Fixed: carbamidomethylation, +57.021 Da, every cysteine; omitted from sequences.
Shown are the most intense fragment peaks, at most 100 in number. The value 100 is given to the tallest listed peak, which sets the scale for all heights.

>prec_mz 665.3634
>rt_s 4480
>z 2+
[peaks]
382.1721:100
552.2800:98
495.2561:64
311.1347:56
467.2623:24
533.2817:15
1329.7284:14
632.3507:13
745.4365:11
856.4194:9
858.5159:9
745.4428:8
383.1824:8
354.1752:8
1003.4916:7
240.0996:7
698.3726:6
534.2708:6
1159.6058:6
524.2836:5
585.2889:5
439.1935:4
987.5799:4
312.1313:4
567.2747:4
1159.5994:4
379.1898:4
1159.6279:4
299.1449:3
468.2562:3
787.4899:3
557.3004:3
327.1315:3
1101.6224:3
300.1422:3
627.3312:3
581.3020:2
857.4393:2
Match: VAGDELLVWTAR (strong)
Mods: none | Precursor mass error: +2.6 ppm | Backbone bonds with an ion: 5 of 11 | Residues the ladder does not order: V1-A2, G3-E5, W9-R12
Ions assigned:
533.2817  y4+
567.2747  b6-H2O+
585.2889  b6+
632.3507  y5+
698.3726  b7+
745.4365  y6+
858.5159  y7+
1159.6058  y10+

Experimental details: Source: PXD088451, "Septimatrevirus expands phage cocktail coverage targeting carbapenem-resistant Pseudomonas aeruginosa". Digestion: trypsin. The instrument used was timsTOF HT.